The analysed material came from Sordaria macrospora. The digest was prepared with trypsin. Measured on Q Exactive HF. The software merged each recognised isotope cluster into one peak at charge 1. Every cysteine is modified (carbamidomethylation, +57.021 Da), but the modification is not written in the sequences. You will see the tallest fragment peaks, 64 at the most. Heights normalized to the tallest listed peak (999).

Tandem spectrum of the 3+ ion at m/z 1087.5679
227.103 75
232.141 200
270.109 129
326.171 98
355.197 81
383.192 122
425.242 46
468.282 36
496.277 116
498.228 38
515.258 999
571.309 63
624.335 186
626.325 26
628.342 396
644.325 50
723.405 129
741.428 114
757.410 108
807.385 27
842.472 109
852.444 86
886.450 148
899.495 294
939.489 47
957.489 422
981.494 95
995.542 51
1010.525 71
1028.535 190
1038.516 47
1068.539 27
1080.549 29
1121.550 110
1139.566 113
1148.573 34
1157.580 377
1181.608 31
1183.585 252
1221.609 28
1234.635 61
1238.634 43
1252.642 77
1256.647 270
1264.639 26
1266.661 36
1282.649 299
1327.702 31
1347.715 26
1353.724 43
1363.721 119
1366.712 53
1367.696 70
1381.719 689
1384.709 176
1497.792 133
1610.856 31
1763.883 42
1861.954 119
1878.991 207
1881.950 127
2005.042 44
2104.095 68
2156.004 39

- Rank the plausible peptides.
  DGTLKEIEAPEVVPGDILQVEEGTIIPADGR
P(correct): 0.99

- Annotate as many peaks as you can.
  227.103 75 int PE
232.141 200 y2
270.109 129 int PGD
326.171 98 int PEV
355.197 81 ?
383.192 122 int PGDI
425.242 46 int PEVV
468.282 36 ?
496.277 116 int PGDIL
498.228 38 y5-NH3
515.258 999 y5
571.309 63 ?
624.335 186 int PGDILQ
626.325 26 ?
628.342 396 y6
644.325 50 b6
723.405 129 ?
741.428 114 y7
757.410 108 b7
807.385 27 ?
842.472 109 y8
852.444 86 ?
886.450 148 b8
899.495 294 y9
939.489 47 ?
957.489 422 b9
981.494 95 ?
995.542 51 ?
1010.525 71 y10-H2O
1028.535 190 y10
1038.516 47 ?
1068.539 27 ?
1080.549 29 ?
1121.550 110 ?
1139.566 113 y11-H2O
1148.573 34 ?
1157.580 377 y11
1181.608 31 b22^2
1183.585 252 b11
1221.609 28 ?
1234.635 61 ?
1238.634 43 y12-H2O
1252.642 77 y24^2
1256.647 270 y12
1264.639 26 b12-H2O
1266.661 36 ?
1282.649 299 b12
1327.702 31 ?
1347.715 26 ?
1353.724 43 a13
1363.721 119 b13-H2O
1366.712 53 ?
1367.696 70 ?
1381.719 689 b13
1384.709 176 y13
1497.792 133 y14
1610.856 31 ?
1763.883 42 ?
1861.954 119 y18-H2O
1878.991 207 ?
1881.950 127 ?
2005.042 44 b19
2104.095 68 ?
2156.004 39 ?

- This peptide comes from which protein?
  Plasma membrane ATPase (SMACR_02399, A0A8S8ZI81), residues 187 to 217.

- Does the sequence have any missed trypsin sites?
  1 (after K5).